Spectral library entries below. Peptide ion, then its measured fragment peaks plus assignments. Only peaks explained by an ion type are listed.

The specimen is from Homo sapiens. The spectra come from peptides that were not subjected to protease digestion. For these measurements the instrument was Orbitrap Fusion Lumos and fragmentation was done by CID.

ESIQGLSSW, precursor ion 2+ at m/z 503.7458
205.0975 (60) <y1>
292.1301 (14) <y2>
361.1509 (19) <y3-H2O>
379.1616 (744) <y3>
458.2253 (28) <b4>
549.2679 (34) <y5>
610.3212 (51) <b6-H2O>
628.3314 (999) <b6>
715.3639 (17) <b7>
Certainty: 98%

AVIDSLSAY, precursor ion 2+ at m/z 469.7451
182.0813 (495) <y1>
253.1188 (83) <y2>
340.1505 (912) <y3>
399.2245 (85) <b4>
453.2375 (78) <y4>
486.2588 (154) <b5>
540.2671 (156) <y5>
581.3337 (79) <b6-H2O>
599.3408 (999) <b6>
655.2913 (79) <y6>
686.3726 (230) <b7>
739.4056 (456) <b8-H2O>
757.4113 (794) <b8>
768.3820 (142) <y7>
Certainty: 98%